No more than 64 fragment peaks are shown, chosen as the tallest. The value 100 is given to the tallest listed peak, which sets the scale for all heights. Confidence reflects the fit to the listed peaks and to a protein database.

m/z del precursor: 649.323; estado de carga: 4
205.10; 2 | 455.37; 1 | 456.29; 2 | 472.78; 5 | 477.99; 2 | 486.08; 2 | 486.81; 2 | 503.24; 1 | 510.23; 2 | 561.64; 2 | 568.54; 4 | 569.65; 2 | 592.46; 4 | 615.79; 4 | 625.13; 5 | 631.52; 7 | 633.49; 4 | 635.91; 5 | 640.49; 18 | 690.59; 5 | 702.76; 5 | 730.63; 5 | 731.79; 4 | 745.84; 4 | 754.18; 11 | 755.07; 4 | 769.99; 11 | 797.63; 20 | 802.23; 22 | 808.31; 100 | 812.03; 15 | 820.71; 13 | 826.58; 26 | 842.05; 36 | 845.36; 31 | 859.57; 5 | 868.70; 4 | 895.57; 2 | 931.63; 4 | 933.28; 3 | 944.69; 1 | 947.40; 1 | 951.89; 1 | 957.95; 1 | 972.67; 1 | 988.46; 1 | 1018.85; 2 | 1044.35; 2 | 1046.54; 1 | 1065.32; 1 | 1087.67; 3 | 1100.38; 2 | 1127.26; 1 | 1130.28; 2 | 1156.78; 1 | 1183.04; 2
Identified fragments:
486.81: b9^2+
568.54: y10^2+
615.79: y11-H2O^2+
625.13: y11^2+
690.59: y12^2+
702.76: y18^3+
754.18: y13^2+ or b20^3+
769.99: y20^3+
797.63: b21^3+
802.23: y21-H2O^3+
808.31: y21^3+
812.03: y14^2+
820.71: b22-H2O^3+ or b22-NH3^3+
826.58: b22^3+
842.05: y22^3+
868.70: y15^2+
931.63: y8-H2O
933.28: y16^2+
1087.67: b10
Candidate: ATDNSIKEIDQMIADKEKDIMSV
Probability correct: 0.99
Other contenders: -
Mods: none | Molecular formula: C108H184N28O41S2 | Monoisotopic mass: 2593.2615 Da | Explained intensity: 68% | Bond coverage: 13 of 22

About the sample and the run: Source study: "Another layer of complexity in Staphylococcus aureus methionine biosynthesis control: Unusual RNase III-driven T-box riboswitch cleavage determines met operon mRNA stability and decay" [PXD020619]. The specimen is from Staphylococcus aureus subsp. aureus str. Newman. Sample conditions: strain: Newman; material: cells; medium: chemically defined medium without methionine; treatment: methionine addition after methionine deprivation; dose: 10 mM methionine. Digestion of the proteins employed trypsin. Fragment m/z values are accurate only to about 0.5.